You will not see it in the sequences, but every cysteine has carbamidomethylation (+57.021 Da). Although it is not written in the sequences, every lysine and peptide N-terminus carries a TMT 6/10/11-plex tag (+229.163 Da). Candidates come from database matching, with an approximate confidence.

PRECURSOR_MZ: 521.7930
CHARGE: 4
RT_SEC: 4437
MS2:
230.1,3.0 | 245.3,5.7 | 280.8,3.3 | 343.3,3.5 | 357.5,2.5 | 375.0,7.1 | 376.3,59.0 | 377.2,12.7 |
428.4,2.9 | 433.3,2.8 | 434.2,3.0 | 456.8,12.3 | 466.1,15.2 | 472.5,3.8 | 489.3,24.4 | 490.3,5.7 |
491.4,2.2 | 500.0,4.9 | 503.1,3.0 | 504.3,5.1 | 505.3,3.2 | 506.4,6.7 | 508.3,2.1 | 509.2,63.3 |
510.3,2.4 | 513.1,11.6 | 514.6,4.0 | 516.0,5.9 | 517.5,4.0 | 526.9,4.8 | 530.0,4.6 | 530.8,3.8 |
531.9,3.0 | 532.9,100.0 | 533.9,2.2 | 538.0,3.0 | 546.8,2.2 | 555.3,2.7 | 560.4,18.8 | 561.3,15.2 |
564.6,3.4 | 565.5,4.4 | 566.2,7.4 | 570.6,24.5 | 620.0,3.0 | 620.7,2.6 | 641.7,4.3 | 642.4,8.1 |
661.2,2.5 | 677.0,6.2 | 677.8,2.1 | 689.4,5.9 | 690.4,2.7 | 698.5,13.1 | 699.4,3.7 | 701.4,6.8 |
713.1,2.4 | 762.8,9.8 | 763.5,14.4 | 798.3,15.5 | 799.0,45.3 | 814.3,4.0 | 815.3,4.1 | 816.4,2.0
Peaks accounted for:
376.3	y_1
377.2	y_1 13C
466.1	b_10+++
489.3	y_2
490.3	y_2 13C
509.2	y_11+++ or b_11+++
532.9	b_12+++
560.4	y_3
570.6	b_13+++
661.2	b_4
689.4	y_4
690.4	y_4 13C
698.5	b_10++
762.8	b_11++ or y_11++
798.3	b_12++
ID: SENTAIHHYLEALK
Reliability: secure, 99%
Mods: only the fixed ones
Formula: C88[13C]8H152N22[15N]2O27
Calculated mass: 2083.1468 Da
Intensity explained: 58%
Backbone bonds with an ion: 5 of 13
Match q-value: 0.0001

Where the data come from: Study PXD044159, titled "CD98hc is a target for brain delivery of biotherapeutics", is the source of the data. This sample is of Homo sapiens origin. Proteolysis was carried out with trypsin. MS2 spectra: CID, acquired on Orbitrap Fusion. Fragment m/z values are accurate only to about 0.5.